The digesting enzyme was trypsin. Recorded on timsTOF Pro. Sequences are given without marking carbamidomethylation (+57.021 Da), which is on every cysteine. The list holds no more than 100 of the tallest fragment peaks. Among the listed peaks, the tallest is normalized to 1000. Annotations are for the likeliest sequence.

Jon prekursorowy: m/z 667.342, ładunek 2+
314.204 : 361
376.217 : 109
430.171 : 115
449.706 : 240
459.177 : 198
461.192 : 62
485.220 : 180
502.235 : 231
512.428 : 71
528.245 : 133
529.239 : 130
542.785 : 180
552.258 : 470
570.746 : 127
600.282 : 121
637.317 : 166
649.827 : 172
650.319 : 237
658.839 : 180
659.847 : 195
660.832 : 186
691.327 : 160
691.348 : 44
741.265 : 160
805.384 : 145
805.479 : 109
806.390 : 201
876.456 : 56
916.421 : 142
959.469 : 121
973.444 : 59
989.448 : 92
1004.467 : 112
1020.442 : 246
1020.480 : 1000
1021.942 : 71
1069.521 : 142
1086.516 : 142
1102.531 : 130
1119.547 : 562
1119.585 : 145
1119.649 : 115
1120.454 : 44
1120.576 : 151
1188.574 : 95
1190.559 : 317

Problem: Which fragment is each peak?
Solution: 376.217 -> y_3 +QTK | 691.348 -> y_5 +EW | 805.384 -> y_6 +N | 1020.480 -> y_8 +SQ | 1119.547 -> y_9 +V | 314.204 -> b_3 +TLV | 1086.516 -> b_9 | 916.421 -> y_7-NH3 | 502.235 -> y_8-NH3 2+ | 1102.531 -> y_9-NH3 | 658.839 -> p-NH3 2+ | 430.171 -> internal-NEW

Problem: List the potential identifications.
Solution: TLVSQNEWQTK
Estimated probability: 99%
Also possible: none in contention

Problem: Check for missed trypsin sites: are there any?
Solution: Count: 0.

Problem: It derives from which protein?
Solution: DUF4421 domain-containing protein (SAMN05444388_108129, A0A1M5RFH8), residues 162 to 172 (not unique: other genes encoding it, 1).

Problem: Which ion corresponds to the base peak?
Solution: The ion at m/z 1020.480 is y_8, corresponding to the last 8 residues (SQNEWQTK), charge 1+.